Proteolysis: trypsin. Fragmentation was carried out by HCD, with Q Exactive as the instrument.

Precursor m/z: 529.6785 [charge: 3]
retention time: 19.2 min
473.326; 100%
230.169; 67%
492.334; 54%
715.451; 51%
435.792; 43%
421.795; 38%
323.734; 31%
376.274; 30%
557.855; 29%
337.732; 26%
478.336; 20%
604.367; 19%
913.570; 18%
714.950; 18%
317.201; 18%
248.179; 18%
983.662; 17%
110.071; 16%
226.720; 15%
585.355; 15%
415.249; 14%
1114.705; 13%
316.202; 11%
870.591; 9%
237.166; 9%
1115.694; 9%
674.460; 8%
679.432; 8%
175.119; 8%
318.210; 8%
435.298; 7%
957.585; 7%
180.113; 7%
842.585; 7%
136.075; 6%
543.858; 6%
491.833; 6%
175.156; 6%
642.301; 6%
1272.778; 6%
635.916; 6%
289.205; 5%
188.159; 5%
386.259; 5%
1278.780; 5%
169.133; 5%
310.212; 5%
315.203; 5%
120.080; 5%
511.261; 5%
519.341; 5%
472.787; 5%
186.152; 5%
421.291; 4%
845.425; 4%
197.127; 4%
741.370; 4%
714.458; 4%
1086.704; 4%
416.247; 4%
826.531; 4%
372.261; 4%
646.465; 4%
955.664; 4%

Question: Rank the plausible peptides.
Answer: (+229.16)-SK(+229.16)PVLMPK(+229.16)
Posterior probability: 99%

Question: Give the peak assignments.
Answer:
- 169.13: int PV-28
- 197.13: int PV
- 230.17: intact tag
- 237.17: y2^2+
- 289.21: a1
- 310.21: int PVL
- 317.20: b1
- 318.21: b1 iso1
- 337.73: b2^2+
- 376.27: y1
- 386.26: b3^2+
- 435.79: b4^2+
- 473.33: y2
- 492.33: b5^2+
- 557.86: b6^2+
- 604.37: y3
- 635.92: y7^2+
- 646.47: a2
- 674.46: b2
- 913.57: y6
- 955.66: a5
- 983.66: b5
- 1086.70: a6
- 1114.71: b6
- 1115.69: b6 iso1

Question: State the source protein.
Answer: Laccase-7 (LAC7, Q9SR40), residues 316 to 323 (shared; other genes: 2).

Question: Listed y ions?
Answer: y1, y2, y3, y6 and y7.

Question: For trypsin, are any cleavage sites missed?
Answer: Missed cleavages: none.